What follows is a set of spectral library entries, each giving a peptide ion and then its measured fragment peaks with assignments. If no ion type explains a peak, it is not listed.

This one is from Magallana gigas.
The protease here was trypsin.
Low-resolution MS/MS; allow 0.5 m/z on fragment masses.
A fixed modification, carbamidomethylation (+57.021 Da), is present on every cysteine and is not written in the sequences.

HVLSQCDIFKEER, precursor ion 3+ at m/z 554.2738
- 237.23=8 b_2+
- 304.23=10 y_2+
- 411.43=5 y_6++
- 475.78=86 y_11+++
- 656.53=14 y_10++
- 679.48=13 b_11++
- 708.37=5 y_5+
- 713.06=100 y_11++
- 762.60=22 y_12++
- 840.36=6 b_7+
Match confidence: confident